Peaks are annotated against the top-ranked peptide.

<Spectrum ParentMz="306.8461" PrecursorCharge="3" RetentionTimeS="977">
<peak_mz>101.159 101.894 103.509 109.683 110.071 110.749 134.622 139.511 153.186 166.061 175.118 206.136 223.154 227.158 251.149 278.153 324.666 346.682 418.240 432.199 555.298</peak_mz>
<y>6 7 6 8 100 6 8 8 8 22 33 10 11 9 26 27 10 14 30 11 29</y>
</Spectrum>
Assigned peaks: {"175.118": "y1 +R", "418.240": "y3 +KD", "555.298": "y4 +H", "278.153": "y4++", "346.682": "y5++ +H", "251.149": "b4++", "110.071": "immonium H"}
Peptide: ILHHKDR
How sure: 99%
PTMs: none
Matched intensity: 67%
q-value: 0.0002
Source protein: L-aspartate oxidase (Fjoh_4056, A5FCK2)
Residues: 124-130
Protein's organism: Flavobacterium johnsoniae
Precursor neutral mass: 917.516 Da
Order taken from the database: K5-D6

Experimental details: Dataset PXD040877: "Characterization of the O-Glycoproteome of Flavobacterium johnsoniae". The sample is from Flavobacterium johnsoniae UW101. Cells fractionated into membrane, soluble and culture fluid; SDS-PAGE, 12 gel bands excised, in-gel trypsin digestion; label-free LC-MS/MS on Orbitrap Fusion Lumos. Sample details: strain: UW101; extract: SDS-PAGE gel bands, trypsin digest. The proteins had been digested by trypsin. Analysis was carried out on Orbitrap Fusion Lumos.